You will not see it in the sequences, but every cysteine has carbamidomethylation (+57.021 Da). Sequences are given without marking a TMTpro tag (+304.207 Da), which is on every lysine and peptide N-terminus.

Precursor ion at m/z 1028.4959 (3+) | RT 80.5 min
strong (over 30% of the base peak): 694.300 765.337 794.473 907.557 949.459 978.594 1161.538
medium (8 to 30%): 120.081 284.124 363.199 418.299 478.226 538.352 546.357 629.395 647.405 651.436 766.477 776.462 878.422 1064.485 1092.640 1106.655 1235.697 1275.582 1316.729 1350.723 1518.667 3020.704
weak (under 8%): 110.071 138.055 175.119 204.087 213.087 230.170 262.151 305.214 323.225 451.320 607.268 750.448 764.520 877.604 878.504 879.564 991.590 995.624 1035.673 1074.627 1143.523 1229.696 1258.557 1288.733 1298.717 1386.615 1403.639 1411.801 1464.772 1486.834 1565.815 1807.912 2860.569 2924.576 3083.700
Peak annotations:
Imm-F: 120.08
y1: 175.12
int PD: 213.09
y2: 262.15
int PDA: 284.12
whole tag: 305.21
y3: 363.20
b1: 418.30
y4: 478.23
b2: 546.36
y5: 607.27
b3-18: 629.40
b3: 647.41
y6: 694.30
y7: 765.34
a4: 766.48
b4-18: 776.46
b4: 794.47
y8: 878.42
a5: 879.56
b5: 907.56
y9: 949.46
b6: 978.59
y10: 1064.49
b7: 1106.66
y11-18: 1143.52
y11: 1161.54
b8: 1235.70
y12-17: 1258.56
y12: 1275.58
b9: 1350.72
y13-17: 1386.62
y13: 1403.64
b10: 1464.77
y14: 1518.67
b11: 1565.82
Proposed peptide: LQTFLAQEDNTDQNPDALASEDTSR
Match confidence: 0.99
Matched intensity: 81%
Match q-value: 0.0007
Termini: one end was not made by the enzyme

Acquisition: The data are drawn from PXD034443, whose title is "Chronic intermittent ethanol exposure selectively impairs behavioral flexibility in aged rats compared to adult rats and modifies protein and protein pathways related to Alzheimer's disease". Origin (species): Rattus norvegicus. The proteins were cleaved with trypsin. Acquisition instrument: Q Exactive HF.